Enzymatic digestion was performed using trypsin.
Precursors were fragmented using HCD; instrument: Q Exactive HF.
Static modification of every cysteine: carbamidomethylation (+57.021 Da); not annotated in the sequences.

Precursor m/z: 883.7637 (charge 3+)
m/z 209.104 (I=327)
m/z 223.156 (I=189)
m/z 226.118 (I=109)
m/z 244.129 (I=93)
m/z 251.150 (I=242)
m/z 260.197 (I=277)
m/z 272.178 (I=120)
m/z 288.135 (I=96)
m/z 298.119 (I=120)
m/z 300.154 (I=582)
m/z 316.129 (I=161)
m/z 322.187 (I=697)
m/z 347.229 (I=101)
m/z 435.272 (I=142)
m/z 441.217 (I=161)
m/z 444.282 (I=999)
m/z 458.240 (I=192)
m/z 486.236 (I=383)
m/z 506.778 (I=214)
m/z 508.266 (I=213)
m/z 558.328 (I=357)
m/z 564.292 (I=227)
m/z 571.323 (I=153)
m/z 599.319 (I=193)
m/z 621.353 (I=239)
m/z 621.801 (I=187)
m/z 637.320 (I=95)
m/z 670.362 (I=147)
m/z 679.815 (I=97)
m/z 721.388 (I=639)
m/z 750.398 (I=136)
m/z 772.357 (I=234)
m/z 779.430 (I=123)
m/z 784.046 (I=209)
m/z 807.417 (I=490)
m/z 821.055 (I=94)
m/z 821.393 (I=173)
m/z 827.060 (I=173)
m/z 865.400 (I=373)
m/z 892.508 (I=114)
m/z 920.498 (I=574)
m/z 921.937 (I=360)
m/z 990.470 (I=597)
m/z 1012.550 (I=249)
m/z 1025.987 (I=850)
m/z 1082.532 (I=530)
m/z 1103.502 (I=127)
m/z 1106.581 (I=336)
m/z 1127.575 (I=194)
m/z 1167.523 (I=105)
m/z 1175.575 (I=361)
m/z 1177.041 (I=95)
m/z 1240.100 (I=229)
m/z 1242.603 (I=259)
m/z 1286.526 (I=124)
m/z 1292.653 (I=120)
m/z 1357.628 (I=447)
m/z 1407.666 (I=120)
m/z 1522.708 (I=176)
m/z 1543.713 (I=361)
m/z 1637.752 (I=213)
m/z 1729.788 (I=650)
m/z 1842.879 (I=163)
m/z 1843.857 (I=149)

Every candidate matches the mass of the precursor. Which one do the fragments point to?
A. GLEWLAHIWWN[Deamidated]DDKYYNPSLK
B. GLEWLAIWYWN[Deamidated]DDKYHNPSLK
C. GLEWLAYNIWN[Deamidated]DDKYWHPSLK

Selected: A, GLEWLAHIWWN[Deamidated]DDKYYNPSLK.

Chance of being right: 0.99
Peak labels: 444.282 y(4) | 1025.987 y(16)++ | 322.187 int. LAH | 1729.788 y(13) | 721.388 y(6) | 990.470 y(15)++ | 300.154 b(3) | 920.498 b(8) | 1082.532 y(17)++ | 807.417 b(7) | 1357.628 y(11) | 486.236 b(4) | 865.400 y(13)++ | 1175.575 y(18)++ | 1543.713 y(12) | 921.937 y(14)++ | 558.328 y(5) | 1106.581 b(9) | 209.104 int. AH | 260.197 y(2) | 1242.603 y(10) | 1012.550 y(8) | 251.150 int. HI | 772.357 y(12)++ | 1240.100 y(19)++ | 564.292 y(9)++ | 506.778 y(8)++ | 1637.752 b(13) | 508.266 int. WLAH | 784.046 y(18)+++ | 1127.575 y(9) | 599.319 b(5) | 458.240 a(4) | 223.156 int. HI-CO | 621.801 y(10)++ | 1522.708 b(12) | 827.060 y(19)+++ | 1842.879 y(14) | 316.129 int. EW | 571.323 a(5) | 670.362 b(6) | 435.272 int. LAHI | 1103.502 b(17)++ | 1292.653 b(10) | 298.119 int. EW-H2O | 892.508 a(8) | 347.229 y(3) | 288.135 int. EW-CO | 244.129 int. DK